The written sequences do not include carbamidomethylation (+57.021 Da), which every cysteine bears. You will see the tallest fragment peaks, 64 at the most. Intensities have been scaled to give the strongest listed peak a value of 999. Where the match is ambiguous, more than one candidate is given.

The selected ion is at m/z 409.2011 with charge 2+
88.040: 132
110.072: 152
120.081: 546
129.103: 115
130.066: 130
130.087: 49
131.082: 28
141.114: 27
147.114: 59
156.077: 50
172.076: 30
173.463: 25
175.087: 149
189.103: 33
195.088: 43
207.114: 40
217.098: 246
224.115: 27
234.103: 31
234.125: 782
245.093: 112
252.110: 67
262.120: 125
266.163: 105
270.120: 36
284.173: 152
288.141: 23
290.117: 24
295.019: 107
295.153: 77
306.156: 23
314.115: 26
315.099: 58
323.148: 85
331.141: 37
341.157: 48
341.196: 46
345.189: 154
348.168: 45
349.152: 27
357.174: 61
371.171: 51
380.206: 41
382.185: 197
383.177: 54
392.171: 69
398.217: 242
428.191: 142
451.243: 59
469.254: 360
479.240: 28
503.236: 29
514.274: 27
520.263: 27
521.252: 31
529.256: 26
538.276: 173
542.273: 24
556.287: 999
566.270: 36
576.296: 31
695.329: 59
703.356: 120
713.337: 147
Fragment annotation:
147.11 → y1
284.17 → y2
341.20 → y3
398.22 → y4
469.25 → y5
556.29 → y6
703.36 → y7
262.12 → b2
349.15 → b3
129.10 → y1-H2O
130.09 → y1-NH3
266.16 → y2-H2O
380.21 → y4-H2O
538.28 → y6-H2O
245.09 → b2-NH3
331.14 → b3-H2O
234.13 → a2
195.09 → int(GH)
252.11 → int(GGH)
323.15 → int(AGGH)
110.07 → imm H
120.08 → imm F
Candidate peptides:
1. NFSAGGHK (99%)
PTMs: none
Formula: C35H52N12O11
Calculated monoisotopic mass: 816.3879 Da
Matched intensity: 62%
Bond coverage: 7 of 7
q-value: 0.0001
Source protein: Non-selective voltage-gated ion channel VDAC3 (VDAC3, Q9Y277)
Protein positions: 267-274
Precursor neutral mass: 816.388 Da

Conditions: Species sampled: Homo sapiens. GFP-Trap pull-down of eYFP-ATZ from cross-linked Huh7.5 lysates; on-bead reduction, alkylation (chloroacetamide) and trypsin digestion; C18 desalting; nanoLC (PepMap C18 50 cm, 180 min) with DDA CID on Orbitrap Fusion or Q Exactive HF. Sample details: strain: Huh7.5; material: hepatoma cells; treatment: transfected with eYFP-ATZ; extract: GFP-Trap pull-down of eYFP-ATZ. Proteolytic enzyme: trypsin. Precursor fragmentation: HCD.